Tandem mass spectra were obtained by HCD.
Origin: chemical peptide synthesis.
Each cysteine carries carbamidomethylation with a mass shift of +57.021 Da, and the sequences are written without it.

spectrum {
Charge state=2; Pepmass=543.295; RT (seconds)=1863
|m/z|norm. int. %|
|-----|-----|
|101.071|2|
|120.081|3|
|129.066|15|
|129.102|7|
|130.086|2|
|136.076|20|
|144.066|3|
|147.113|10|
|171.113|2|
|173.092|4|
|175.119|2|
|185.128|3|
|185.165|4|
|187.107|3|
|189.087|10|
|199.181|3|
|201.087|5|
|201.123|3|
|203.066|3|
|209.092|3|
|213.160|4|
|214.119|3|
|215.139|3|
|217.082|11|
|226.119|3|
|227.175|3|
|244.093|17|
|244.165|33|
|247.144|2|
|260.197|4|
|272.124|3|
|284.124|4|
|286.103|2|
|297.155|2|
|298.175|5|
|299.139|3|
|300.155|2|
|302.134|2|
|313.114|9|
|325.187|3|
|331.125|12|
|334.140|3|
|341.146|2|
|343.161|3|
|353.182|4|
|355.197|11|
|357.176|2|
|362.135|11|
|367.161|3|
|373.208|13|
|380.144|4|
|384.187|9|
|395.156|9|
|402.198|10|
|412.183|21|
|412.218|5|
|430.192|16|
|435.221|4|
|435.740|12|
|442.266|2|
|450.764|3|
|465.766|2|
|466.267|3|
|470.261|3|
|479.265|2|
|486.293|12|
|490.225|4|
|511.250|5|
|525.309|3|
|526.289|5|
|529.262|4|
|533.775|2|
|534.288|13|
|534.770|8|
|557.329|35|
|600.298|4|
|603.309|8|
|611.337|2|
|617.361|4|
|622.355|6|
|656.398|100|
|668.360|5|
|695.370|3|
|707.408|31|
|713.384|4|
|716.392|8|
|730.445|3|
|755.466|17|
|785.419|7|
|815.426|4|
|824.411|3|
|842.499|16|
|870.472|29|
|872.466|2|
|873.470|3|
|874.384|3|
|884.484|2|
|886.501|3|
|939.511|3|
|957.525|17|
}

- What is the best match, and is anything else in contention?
  GADSVVALEPK
Estimated confidence: 0.99
Could also be: none

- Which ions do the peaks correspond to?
  656.398 = y6, 557.329 = y5, 244.165 = y2, 412.183 = b5-H2O, 957.525 = y9, 755.466 = y7, 244.093 = b3, 842.499 = y8, 430.192 = b5, 129.066 = b2, 534.288 = precursor-H2O^2, 373.208 = y3, 331.125 = b4, 486.293 = y4, 355.197 = y3-H2O, 402.198 = a5, 147.113 = y1, 313.114 = b4-H2O, 129.102 = y1-H2O, 511.250 = b6-H2O, 284.124 = internal-DSV-H2O, 713.384 = b8, 600.298 = b7, 529.262 = b6, 939.511 = y9-H2O, 824.411 = b9-H2O, 470.261 = y9-H2O^2, 203.066 = internal-DS, 695.370 = b8-H2O, 187.107 = internal-SV, 185.128 = internal-AL, 171.113 = internal-VA, 130.086 = y1-NH3, 101.071 = a2, 479.265 = y9^2, 302.134 = internal-DSV